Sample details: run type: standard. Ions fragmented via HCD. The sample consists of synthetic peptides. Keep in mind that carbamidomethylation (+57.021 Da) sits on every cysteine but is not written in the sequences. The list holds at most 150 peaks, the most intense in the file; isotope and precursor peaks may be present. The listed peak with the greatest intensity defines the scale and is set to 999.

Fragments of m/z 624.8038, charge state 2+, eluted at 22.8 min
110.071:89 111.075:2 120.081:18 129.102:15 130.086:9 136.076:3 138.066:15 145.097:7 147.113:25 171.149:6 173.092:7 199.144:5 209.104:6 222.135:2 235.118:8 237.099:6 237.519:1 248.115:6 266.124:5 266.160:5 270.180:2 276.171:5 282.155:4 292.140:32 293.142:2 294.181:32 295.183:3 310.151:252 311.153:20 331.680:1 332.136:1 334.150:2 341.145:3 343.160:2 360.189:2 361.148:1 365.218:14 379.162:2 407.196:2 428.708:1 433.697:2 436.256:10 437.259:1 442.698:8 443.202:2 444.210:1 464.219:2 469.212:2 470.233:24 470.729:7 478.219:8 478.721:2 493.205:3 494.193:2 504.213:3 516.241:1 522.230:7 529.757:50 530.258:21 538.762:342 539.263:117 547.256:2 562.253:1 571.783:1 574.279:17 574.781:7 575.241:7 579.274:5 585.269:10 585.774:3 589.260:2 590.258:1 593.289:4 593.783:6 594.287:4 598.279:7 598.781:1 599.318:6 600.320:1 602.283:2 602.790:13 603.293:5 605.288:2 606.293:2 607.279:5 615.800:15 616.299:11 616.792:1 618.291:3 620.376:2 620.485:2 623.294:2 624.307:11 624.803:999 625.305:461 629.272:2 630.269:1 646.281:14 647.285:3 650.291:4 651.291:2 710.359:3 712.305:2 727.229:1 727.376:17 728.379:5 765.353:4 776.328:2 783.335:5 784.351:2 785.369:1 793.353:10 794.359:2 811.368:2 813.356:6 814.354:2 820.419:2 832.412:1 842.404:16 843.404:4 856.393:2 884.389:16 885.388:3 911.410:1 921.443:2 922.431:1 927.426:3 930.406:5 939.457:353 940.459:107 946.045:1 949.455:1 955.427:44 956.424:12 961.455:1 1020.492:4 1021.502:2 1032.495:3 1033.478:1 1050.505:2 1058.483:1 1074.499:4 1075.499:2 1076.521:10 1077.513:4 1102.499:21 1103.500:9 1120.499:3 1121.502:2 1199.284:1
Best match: TAHPDQYAAFK
Posterior probability: 99%
Chemical formula: C57H81N15O17
Precursor error: -0.4 ppm
Residues whose order the peaks leave open: none
Assignments:
ion	m/z
y1	147.11
y2	294.18
y3	365.22
y4	436.26
y5	599.32
y6	727.38
y7	842.40
y8	939.46
y8 2+	470.23
y9	1076.52
y9 2+	538.76
y10 2+	574.28
b2	173.09
b3	310.15
b5	522.23
b6	650.29
b7	813.36
b8	884.39
b8 2+	442.70
b9	955.43
b9 2+	478.22
b10	1102.50
y1-H2O	129.10
y1-NH3	130.09
y2-H2O	276.17
y8-H2O	921.44
y8-NH3	922.43
y9-H2O 2+	529.76
b3-H2O	292.14
b8-H2O 2+	433.70
b9-H2O 2+	469.21
a2	145.10
a3	282.16
a8	856.39
a9	927.43
a10	1074.50
p-H2O 2+	615.80
p 2+	624.80
internal AH	209.10
internal HP	235.12
internal PDQ	341.15
internal PDQYAA	646.28
immonium H	110.07
immonium F	120.08
immonium Y	136.08
immonium H isotope	111.08
b3-H2O isotope	293.14
y2 isotope	295.18
b3 isotope	311.15
y4 isotope	437.26
b8 2+ isotope	443.20
b9 2+ isotope	478.72
y9-H2O 2+ isotope	530.26
y9 2+ isotope	539.26
y10 2+ isotope	574.78
y5 isotope	600.32
p-H2O 2+ isotope	616.30
p 2+ isotope	625.31
internal PDQYAA isotope	647.29
b6 isotope	651.29
y6 isotope	728.38
b7 isotope	814.35
y7 isotope	843.40
b8 isotope	885.39
y8 isotope	940.46
b9 isotope	956.42
a10 isotope	1075.50
b10 isotope	1103.50